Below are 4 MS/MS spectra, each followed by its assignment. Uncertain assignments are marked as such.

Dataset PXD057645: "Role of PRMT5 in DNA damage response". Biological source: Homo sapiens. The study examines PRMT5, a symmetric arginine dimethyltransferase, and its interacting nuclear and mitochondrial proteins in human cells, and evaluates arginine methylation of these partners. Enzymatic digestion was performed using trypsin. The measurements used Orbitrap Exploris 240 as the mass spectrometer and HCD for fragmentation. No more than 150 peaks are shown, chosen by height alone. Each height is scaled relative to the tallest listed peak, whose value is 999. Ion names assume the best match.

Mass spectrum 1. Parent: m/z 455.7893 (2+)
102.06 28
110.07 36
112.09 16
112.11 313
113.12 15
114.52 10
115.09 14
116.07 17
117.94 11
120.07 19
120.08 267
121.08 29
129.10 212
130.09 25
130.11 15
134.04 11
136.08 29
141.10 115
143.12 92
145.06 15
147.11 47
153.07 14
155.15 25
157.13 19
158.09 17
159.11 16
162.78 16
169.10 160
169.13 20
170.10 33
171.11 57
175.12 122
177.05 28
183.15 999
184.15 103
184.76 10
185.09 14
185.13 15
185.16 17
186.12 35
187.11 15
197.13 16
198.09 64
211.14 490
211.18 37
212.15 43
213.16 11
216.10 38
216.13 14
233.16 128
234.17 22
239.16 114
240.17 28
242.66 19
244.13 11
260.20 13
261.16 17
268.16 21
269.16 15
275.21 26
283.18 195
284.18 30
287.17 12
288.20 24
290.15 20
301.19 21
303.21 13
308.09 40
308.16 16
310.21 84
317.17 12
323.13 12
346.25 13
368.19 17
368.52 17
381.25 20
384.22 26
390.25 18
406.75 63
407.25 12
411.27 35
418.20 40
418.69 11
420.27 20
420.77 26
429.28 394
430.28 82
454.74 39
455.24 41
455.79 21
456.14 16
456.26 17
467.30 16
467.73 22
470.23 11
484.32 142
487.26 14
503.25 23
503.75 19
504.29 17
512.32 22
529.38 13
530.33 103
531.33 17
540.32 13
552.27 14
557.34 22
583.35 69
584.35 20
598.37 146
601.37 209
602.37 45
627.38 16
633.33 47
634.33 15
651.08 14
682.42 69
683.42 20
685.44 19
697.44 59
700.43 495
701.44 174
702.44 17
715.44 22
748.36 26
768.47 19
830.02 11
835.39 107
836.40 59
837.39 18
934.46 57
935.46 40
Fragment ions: 147.11 [y1+], 275.21 [y2+], 429.28 [y4+], 530.33 [y5+], 601.37 [y6+], 301.19 [y6++], 700.43 [y7+], 211.14 [b2+], 310.21 [b3+], 381.25 [b4+], 129.10 [y1-H2O+], 130.09 [y1-NH3+], 411.27 [y4-H2O+], 512.32 [y5-H2O+], 583.35 [y6-H2O+], 183.15 [a2+], 455.79 [prec++], 143.12 [internal-VA-CO], 171.11 [internal-VA], 185.16 [internal-LV-CO], 186.12 [internal-GK], 213.16 [internal-LV], 283.18 [internal-PGK], 384.22 [internal-TPGK], 130.11 [y1-H2O+ 13C], 184.15 [a2+ 13C], 212.15 [b2+ 13C], 284.18 [internal-PGK 13C], 430.28 [y4+ 13C], 531.33 [y5+ 13C], 584.35 [y6-H2O+ 13C], 602.37 [y6+ 13C], 701.44 [y7+ 13C], 702.44 [y7+ 13C2]
Top candidate: (+26)-ALVATPGKK (prob. 0.70) or none of these (prob. 0.30)
Measured neutral mass: 909.564 Da

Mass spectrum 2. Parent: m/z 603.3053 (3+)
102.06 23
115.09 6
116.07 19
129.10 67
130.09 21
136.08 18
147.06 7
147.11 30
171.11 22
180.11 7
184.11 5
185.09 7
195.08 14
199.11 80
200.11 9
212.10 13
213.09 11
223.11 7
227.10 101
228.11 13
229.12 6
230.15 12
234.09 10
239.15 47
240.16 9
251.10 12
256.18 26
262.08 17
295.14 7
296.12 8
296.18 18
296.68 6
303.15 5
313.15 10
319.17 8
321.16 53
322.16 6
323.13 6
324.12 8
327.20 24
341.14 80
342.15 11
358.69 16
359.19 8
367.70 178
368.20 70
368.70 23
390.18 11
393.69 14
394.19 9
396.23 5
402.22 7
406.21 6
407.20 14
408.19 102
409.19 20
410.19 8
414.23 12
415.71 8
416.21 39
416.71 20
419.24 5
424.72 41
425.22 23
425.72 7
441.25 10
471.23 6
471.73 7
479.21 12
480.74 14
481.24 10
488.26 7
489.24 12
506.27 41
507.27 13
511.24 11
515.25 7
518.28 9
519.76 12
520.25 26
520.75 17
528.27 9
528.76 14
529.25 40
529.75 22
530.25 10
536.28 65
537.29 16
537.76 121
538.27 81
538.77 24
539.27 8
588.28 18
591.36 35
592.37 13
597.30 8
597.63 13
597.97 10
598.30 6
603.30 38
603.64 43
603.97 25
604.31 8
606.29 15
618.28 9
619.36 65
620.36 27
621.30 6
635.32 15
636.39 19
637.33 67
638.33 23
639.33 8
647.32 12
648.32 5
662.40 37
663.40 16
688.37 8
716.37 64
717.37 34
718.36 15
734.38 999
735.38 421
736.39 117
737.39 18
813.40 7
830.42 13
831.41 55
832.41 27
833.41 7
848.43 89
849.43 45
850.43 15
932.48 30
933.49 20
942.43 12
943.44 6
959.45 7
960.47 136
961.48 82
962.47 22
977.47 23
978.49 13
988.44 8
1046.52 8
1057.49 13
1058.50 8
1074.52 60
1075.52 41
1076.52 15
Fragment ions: 147.11 [y1+], 321.16 [y2+], 408.19 [y3+], 536.28 [y4+], 637.33 [y5+], 319.17 [y5++], 848.43 [y7+], 424.72 [y7++], 977.47 [y8+], 489.24 [y8++], 256.18 [b2+], 419.24 [b3+], 506.27 [b4+], 619.36 [b5+], 734.38 [b6+], 367.70 [b6++], 960.47 [b8+], 480.74 [b8++], 1074.52 [b9+], 537.76 [b9++], 129.10 [y1-H2O+], 130.09 [y1-NH3+], 303.15 [y2-H2O+], 390.18 [y3-H2O+], 518.28 [y4-H2O+], 830.42 [y7-H2O+], 415.71 [y7-H2O++], 959.45 [y8-H2O+], 239.15 [b2-NH3+], 402.22 [b3-NH3+], 488.26 [b4-H2O+], 716.37 [b6-H2O+], 358.69 [b6-H2O++], 943.44 [b8-NH3+], 471.73 [b8-H2O++], 1057.49 [b9-NH3+], 528.76 [b9-H2O++], 529.25 [b9-NH3++], 591.36 [a5+], 932.48 [a8+], 1046.52 [a9+], 597.30 [prec-H2O+++], 597.63 [prec-NH3+++], 603.30 [prec+++], 171.11 [internal-PT-CO], 184.11 [internal-NP-CO], 185.09 [internal-DP-CO], 199.11 [internal-PT], 212.10 [internal-NP], 213.09 [internal-DP], 223.11 [internal-YS-CO], 227.10 [internal-PE], 229.12 [internal-LD], 230.15 [internal-TK], 234.09 [internal-SC(pam)-CO], 251.10 [internal-YS], 262.08 [internal-SC(pam)], 295.14 [internal-NPT-H2O], 313.15 [internal-NPT], 323.13 [internal-PEN-H2O], 327.20 [internal-PTK], 341.14 [internal-PEN], 414.23 [internal-PTKS], 441.25 [internal-NPTK], 479.21 [internal-YSLD], 588.28 [internal-PTKSC(pam)], 102.06 [imm. E], 136.08 [imm. Y], 200.11 [internal-PT 13C], 228.11 [internal-PE 13C], 240.16 [b2-NH3+ 13C], 322.16 [y2+ 13C], 342.15 [internal-PEN 13C], 359.19 [b6-H2O++ 13C], 368.20 [b6++ 13C], 368.70 [b6++ 13C2], 409.19 [y3+ 13C], 425.22 [y7++ 13C], 425.72 [y7++ 13C2], 481.24 [b8++ 13C], 507.27 [b4+ 13C], 529.75 [b9-NH3++ 13C], 530.25 [b9-NH3++ 13C2], 537.29 [y4+ 13C], 538.27 [b9++ 13C], 538.77 [b9++ 13C2], 539.27 [b9++ 13C3], 592.37 [a5+ 13C], 597.97 [prec-NH3+++ 13C], 598.30 [prec-NH3+++ 13C2], 603.64 [prec+++ 13C], 603.97 [prec+++ 13C2], 604.31 [prec+++ 13C3], 620.36 [b5+ 13C], 638.33 [y5+ 13C], 639.33 [y5+ 13C2], 717.37 [b6-H2O+ 13C], 735.38 [b6+ 13C], 736.39 [b6+ 13C2], 737.39 [b6+ 13C3], 849.43 [y7+ 13C], 850.43 [y7+ 13C2], 933.49 [a8+ 13C], 961.48 [b8+ 13C], 962.47 [b8+ 13C2], 1058.50 [b9-NH3+ 13C], 1075.52 [b9+ 13C], 1076.52 [b9+ 13C2]
Top candidate: VRYSLDPENPTKSC(pam)K (prob. 0.90)
Mods: propionamide on C14
Precursor error: +0.4 ppm
Matched intensity: 89%
Cleavages seen: 13 of 14
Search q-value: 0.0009
Organism: Homo sapiens
Measured neutral mass: 1806.894 Da

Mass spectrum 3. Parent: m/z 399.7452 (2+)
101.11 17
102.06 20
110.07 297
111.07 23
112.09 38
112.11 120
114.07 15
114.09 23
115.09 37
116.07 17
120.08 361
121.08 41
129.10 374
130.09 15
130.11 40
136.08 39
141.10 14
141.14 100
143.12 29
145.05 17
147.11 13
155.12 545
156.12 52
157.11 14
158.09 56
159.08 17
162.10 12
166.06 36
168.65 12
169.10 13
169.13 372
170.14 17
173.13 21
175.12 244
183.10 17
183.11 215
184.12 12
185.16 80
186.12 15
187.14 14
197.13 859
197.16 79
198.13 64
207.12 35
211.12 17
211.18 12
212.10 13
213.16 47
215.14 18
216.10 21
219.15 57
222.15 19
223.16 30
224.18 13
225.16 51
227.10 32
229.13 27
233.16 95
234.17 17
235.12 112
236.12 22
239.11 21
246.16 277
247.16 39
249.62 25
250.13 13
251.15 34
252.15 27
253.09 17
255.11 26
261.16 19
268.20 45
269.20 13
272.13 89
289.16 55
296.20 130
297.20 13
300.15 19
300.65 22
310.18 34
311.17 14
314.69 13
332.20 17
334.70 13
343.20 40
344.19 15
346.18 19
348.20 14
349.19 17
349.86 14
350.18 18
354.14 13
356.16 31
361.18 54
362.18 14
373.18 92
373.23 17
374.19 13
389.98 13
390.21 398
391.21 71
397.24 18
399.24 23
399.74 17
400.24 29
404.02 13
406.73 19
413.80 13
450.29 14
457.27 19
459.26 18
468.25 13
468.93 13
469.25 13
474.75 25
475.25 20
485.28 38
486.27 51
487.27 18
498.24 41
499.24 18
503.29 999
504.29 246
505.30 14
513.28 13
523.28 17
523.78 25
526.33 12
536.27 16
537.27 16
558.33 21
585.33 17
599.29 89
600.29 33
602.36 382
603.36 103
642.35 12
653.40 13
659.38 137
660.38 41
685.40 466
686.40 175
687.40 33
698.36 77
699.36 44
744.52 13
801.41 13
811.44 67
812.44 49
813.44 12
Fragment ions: 175.12 [y1+], 289.16 [y2+], 390.21 [y3+], 503.29 [y4+], 602.36 [y5+], 659.38 [y6+], 197.13 [b2+], 296.20 [b3+], 157.11 [y1-H2O+], 158.09 [y1-NH3+], 272.13 [y2-NH3+], 373.18 [y3-NH3+], 485.28 [y4-H2O+], 486.27 [y4-NH3+], 585.33 [y5-NH3+], 642.35 [y6-NH3+], 112.11 [a1+], 169.13 [a2+], 268.20 [a3+], 399.74 [prec++], 185.16 [internal-VI-CO], 187.14 [internal-IT-CO], 213.16 [internal-VI], 215.14 [internal-IT], 216.10 [internal-TN], 112.09 [imm. R-NH3], 170.14 [a2+ 13C], 198.13 [b2+ 13C], 269.20 [a3+ 13C], 297.20 [b3+ 13C], 374.19 [y3-NH3+ 13C], 391.21 [y3+ 13C], 487.27 [y4-NH3+ 13C], 504.29 [y4+ 13C], 505.30 [y4+ 13C2], 603.36 [y5+ 13C], 660.38 [y6+ 13C]
Top candidate: (+26)-IGVITNR (prob. 0.75) or none of these (prob. 0.25)
Measured neutral mass: 797.476 Da

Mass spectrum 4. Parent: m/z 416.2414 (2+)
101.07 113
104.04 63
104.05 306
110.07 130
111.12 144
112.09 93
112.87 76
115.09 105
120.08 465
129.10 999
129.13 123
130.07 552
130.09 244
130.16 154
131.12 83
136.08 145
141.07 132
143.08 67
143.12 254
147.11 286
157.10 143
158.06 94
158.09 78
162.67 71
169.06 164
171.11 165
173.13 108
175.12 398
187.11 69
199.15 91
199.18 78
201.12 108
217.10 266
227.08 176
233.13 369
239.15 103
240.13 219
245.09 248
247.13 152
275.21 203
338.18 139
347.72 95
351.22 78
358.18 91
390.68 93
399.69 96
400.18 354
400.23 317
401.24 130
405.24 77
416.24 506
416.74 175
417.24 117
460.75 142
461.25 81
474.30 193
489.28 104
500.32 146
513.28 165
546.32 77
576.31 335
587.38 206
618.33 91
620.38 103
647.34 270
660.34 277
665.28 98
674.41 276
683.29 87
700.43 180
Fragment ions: 147.11 [y1+], 275.21 [y2+], 474.30 [y4+], 587.38 [y5+], 674.41 [y6+], 158.06 [b1+], 245.09 [b2+], 358.18 [b3+], 129.10 [y1-H2O+], 130.09 [y1-NH3+], 227.08 [b2-H2O+], 130.07 [a1+], 217.10 [a2+], 416.24 [prec++], 101.07 [imm. Q], 104.05 [imm. M], 416.74 [prec++ 13C], 417.24 [prec++ 13C2]
Top candidate: (+26)-MSLAQKK (prob. 0.85) or none of these (prob. 0.15)
Mods: an acetaldehyde adduct on the N-terminus
Precursor error: -0.2 ppm
Matched intensity: 39%
Cleavages seen: 5 of 6
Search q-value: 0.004
Organism: Homo sapiens
Measured neutral mass: 830.468 Da